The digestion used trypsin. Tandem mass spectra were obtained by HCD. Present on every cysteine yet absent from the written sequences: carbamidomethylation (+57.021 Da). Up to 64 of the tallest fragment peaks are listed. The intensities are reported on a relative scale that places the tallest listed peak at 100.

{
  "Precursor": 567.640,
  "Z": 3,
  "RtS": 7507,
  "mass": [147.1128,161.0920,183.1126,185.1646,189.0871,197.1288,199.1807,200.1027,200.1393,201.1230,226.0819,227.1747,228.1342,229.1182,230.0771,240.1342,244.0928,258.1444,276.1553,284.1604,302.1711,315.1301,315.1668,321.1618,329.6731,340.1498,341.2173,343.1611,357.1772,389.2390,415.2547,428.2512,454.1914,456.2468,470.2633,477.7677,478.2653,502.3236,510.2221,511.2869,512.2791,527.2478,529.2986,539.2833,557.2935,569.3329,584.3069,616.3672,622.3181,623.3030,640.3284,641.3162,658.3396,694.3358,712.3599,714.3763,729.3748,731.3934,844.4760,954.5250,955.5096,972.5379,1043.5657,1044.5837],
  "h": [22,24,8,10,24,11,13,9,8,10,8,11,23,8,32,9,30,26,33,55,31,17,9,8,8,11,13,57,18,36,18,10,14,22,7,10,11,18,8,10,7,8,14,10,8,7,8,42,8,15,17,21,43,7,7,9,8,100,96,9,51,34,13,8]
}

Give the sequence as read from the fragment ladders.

Neutral precursor mass: 1699.898 Da, from m/z 567.640 at charge 3+.

y ions in order from the C-terminus, measured from water plus a proton (19.018):
y1 147.1128: +128.0950 = K
y2 276.1553: +129.0425 = E
y3 389.2390: +113.0837 = L/I
y4 502.3236: +113.0846 = L/I
y5 616.3672: +114.0436 = N
y6 731.3934: +115.0262 = D
y7 844.4760: +113.0826 = L/I
y8 972.5379: +128.0619 = Q
y9 1043.5657: +71.0278 = A
Spacing between the final y ion and MH+: 657.34 = a gap, not read here

b series read N-terminus first; origin at a proton (1.007):
b2 189.0871: +188.0798 = a gap that fits G + M, or S + T (order open)
b3 302.1711: +113.0840 = L/I
b4 415.2547: +113.0836 = L/I
b5 529.2986: +114.0439 = N
b6 658.3396: +129.0410 = E
b7 729.3748: +71.0352 = A

The steps fix (188.0798 Da)LLNEAQLDNLLEK, where a mass stands for residues that they leave open. Mass does not tell L from I, so L stands for either.

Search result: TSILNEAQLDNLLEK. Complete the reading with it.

Gap 188.0798 -> TS (188.080)
Whole peptide: calculated 1699.899 Da, measured 1699.898.

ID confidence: 0.99
Interpreted peaks:
147.1128 y1
161.0920 a2
183.1126 internal-SI-H2O
189.0871 b2
199.1807 internal-IL-CO
200.1027 internal-AQ
200.1393 internal-LN-CO
201.1230 internal-SI
226.0819 internal-NE-H2O
227.1747 internal-IL
228.1342 internal-LN
229.1182 internal-LD
230.0771 internal-DN
244.0928 internal-NE
258.1444 y2-H2O
276.1553 y2
284.1604 b3-H2O
302.1711 b3
315.1301 internal-NEA
341.2173 internal-ILN
343.1611 internal-LDN
357.1772 internal-LNE
389.2390 y3
415.2547 b4
428.2512 internal-SILN
456.2468 internal-LDNL
470.2633 internal-ILNE
477.7677 y8-H2O^2+
478.2653 y8-H2O^2+ iso1
502.3236 y4
511.2869 b5-H2O
529.2986 b5
616.3672 y5
640.3284 b6-H2O
641.3162 b6-NH3
658.3396 b6
729.3748 b7
731.3934 y6
844.4760 y7
954.5250 y8-H2O
955.5096 y8-NH3
972.5379 y8
1043.5657 y9